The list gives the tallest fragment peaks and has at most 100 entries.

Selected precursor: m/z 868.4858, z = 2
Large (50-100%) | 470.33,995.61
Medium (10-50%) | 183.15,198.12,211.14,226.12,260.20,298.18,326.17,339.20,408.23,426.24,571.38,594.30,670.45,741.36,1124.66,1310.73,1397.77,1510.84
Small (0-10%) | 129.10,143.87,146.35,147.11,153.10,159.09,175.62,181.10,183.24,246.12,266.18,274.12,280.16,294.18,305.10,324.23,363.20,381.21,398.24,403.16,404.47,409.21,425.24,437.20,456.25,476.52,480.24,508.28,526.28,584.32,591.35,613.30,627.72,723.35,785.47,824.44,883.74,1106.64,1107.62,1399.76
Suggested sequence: (+57.02)-APISWEPIDVTPILK 70%
Precursor neutral mass: 1734.957 Da
Fragment annotation: 147.11 is y1 | 260.20 is y2 | 470.33 is y4 | 571.38 is y5 | 670.45 is y6 | 785.47 is y7 | 995.61 is y9 | 1124.66 is y10 | 1310.73 is y11 | 1397.77 is y12 | 1510.84 is y13 | 226.12 is b2 | 339.20 is b3 | 426.24 is b4 | 741.36 is b6 | 129.10 is y1-H2O | 1106.64 is y10-H2O | 1107.62 is y10-NH3 | 408.23 is b4-H2O | 594.30 is b5-H2O | 723.35 is b6-H2O | 198.12 is a2 | 398.24 is a4 | 183.15 is internal-PI-CO | 211.14 is internal-PI | 246.12 is internal-SW-CO | 274.12 is internal-SW | 280.16 is internal-PIS-H2O | 298.18 is internal-PIS | 324.23 is internal-PIL | 326.17 is internal-PID | 403.16 is internal-SWE | 425.24 is internal-PIDV | 613.30 is internal-PISWE | 159.09 is imm. W

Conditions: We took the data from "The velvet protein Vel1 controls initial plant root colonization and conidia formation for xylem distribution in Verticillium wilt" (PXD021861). Derived from Verticillium dahliae JR2. Mycelium grown 72 h in potato dextrose medium; lysate GFP-Trap pull-down, glycine elution, chloroform-methanol precipitation, RapiGest, trypsin digestion, StageTip cleanup; nanoLC on PepMap C18 50 cm column, Q Exactive HF, HCD, label-free quantification. Recorded for this sample: strain: JR2; material: mycelium; medium: potato dextrose medium; time: 72 h growth; extract: GFP-Trap affinity pull-down. Peptides were generated by digestion with trypsin. Acquired on Q Exactive HF. These are deconvoluted peaks, so an ion of higher charge, the precursor included, can appear at its 1+ m/z.